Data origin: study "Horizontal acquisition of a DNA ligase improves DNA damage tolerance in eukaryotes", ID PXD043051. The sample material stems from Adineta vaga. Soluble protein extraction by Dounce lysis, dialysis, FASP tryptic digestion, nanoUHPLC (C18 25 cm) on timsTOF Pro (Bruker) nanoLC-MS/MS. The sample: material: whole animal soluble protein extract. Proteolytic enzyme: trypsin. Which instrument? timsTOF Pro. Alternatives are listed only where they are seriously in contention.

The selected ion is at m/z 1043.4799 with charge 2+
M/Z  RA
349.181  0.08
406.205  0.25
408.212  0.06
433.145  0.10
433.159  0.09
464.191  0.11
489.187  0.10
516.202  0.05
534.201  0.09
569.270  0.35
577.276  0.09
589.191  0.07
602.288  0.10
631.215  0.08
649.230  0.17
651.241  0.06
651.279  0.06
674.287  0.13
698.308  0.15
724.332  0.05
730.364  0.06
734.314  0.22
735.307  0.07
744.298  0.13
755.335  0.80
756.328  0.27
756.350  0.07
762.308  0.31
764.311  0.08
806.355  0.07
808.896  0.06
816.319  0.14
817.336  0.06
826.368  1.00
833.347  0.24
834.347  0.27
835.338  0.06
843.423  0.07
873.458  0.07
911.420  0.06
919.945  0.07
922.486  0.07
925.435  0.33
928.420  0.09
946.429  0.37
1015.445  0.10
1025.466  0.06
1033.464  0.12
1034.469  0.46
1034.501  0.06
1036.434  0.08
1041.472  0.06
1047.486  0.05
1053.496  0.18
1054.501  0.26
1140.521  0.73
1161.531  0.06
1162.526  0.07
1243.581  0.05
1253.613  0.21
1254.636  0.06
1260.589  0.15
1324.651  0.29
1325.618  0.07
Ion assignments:
| m/z | ion |
|---|---|
| 349.181 | y3 +SSR |
| 406.205 | y4 +G |
| 569.270 | y5 +Y |
| 698.308 | y6 +E |
| 755.335 | y7 +G |
| 826.368 | y8 +A |
| 925.435 | y9 +V |
| 1053.496 | y10 +Q |
| 1140.521 | y11 +S |
| 1253.613 | y12 +L |
| 1324.651 | y13 +A |
| 919.945 | y18^2 |
| 433.145 | b4 |
| 534.201 | b5 +T |
| 649.230 | b6 +D |
| 762.308 | b7 +L |
| 833.347 | b8 +A |
| 946.429 | b9 +L |
| 1033.464 | b10 +S |
| 1161.531 | b11 +Q |
| 1260.589 | b12 +V |
| 911.420 | y18-17^2 |
| 631.215 | b6-18 |
| 744.298 | b7-18 |
| 816.319 | b8-17 |
| 928.420 | b9-18 |
| 1015.445 | b10-18 |
| 1243.581 | b12-17 |
| 734.314 | a7 |
| 1034.469 | precursor-18^2 |
| 1162.526 | b11 isotope |
Candidate: C(cam)SGQTDLALSQVAGEYGSSR [0.99]
Chemical formula: C84H136N26O34S; Precursor mass error: +0.9 ppm; Share of listed intensity explained: 72%; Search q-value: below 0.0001; Measured neutral mass: 2084.945 Da; Stretches of unproven order: C1-S2, G3-Q4, S18-R20